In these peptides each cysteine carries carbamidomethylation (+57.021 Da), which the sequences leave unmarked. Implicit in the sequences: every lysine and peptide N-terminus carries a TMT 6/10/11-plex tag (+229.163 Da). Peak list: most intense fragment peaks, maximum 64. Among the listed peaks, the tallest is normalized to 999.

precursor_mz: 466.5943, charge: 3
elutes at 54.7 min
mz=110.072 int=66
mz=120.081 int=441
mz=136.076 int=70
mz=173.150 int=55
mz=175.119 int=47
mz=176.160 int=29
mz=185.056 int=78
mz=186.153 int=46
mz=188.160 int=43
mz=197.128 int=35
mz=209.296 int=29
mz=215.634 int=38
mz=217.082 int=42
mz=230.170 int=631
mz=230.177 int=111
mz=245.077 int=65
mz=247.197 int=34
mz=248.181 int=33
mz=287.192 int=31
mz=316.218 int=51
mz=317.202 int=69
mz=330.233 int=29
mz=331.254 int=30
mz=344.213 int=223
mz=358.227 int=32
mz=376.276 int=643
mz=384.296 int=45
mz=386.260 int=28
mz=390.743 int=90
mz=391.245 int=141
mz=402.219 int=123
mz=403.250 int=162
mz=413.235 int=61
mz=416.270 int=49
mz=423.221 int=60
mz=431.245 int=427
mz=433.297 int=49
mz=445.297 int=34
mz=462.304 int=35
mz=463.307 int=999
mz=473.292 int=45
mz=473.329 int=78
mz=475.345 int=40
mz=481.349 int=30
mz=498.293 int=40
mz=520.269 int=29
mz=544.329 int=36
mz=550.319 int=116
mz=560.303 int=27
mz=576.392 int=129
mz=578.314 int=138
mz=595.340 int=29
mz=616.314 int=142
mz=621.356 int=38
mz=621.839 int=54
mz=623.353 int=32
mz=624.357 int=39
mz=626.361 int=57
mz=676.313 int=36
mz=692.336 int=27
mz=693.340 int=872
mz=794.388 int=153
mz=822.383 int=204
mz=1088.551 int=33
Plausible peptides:
* NSFDELSK [very strong, 99%]
Formula: C56[13C]8H102N12[15N]2O20 | Calculated mass: 1396.7604 Da | Error: +0.5 ppm | Share of listed intensity explained: 72% | From protein: E3 ubiquitin-protein ligase UBR4 (UBR4, Q5T4S7) | Residues: 3809-3816 | Neutral mass: 1396.761 Da | Order not fixed by the main ion series: none
Ion assignments: 120.081 -> immonium F, 217.082 -> int DE-CO, 230.170 -> intact tag, 245.077 -> int DE, 316.218 -> a(1)+, 344.213 -> b(1)+, 376.276 -> y(1)+, 402.219 -> y(5)-NH3++, 403.250 -> a(2)+, 413.235 -> b(2)-H2O+, 431.245 -> b(2)+, 445.297 -> y(2)-H2O+, 463.307 -> y(2)+, 550.319 -> a(3)+, 560.303 -> b(3)-H2O+, 576.392 -> y(3)+, 578.314 -> b(3)+, 676.313 -> b(4)-NH3+, 693.340 -> b(4)+, 794.388 -> a(5)+, 822.383 -> b(5)+

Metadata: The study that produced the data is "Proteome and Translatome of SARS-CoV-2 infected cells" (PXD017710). Sample from Homo sapiens. Experimental condition: run type: fraction series; material: cells; fraction: 3. The digesting enzyme was trypsin. Fragmentation by HCD; spectra measured on Q Exactive HF.